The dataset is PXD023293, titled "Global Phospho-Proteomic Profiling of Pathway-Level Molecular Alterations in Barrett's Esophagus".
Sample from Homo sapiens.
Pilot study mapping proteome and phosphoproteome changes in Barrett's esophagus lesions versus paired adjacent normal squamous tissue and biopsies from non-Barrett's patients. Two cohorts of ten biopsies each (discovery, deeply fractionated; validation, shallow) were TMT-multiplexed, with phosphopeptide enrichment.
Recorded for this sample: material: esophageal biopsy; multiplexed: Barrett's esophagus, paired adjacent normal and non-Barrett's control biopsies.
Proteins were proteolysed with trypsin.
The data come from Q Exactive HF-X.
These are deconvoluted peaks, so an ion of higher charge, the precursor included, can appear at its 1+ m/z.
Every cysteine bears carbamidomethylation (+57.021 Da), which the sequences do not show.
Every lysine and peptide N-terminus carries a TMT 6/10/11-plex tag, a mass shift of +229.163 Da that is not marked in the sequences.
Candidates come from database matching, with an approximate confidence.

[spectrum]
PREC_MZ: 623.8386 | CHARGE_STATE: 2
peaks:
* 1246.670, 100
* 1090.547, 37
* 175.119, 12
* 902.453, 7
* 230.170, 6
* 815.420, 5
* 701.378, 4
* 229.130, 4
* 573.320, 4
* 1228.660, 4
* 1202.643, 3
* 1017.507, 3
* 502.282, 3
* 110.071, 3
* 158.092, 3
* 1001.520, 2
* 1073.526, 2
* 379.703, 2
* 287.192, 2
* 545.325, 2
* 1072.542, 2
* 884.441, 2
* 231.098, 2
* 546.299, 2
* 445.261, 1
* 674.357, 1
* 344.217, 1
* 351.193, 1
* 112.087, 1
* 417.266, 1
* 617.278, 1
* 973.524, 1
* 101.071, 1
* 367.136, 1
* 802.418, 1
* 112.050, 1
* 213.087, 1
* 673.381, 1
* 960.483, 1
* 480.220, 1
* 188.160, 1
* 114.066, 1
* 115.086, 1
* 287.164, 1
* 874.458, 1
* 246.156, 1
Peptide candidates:
- GGTGAQGGSVAR	0.99
Calculated mass: 1245.6629 Da
Mass error: -0.2 ppm
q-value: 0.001
Protein's organism: Homo sapiens
Measured neutral mass: 1245.663 Da
Cleavage: one end was not made by the enzyme
Residues whose order the peaks leave open: none
Peak labels: 175.119 = y1+; 246.156 = y2+; 546.299 = y6+; 674.357 = y7+; 802.418 = y9+; 960.483 = y11+; 287.192 = b1+; 344.217 = b2+; 445.261 = b3+; 502.282 = b4+; 573.320 = b5+; 701.378 = b6+; 815.420 = b8+; 902.453 = b9+; 1001.520 = b10+; 158.092 = y1-NH3+; 229.130 = y2-NH3+; 884.441 = b9-H2O+; 417.266 = a3+; 545.325 = a5+; 673.381 = a6+; 874.458 = a9+; 973.524 = a10+; 1246.670 = p+; 101.071 = immonium Q; 112.087 = immonium R-NH3; 230.170 = whole tag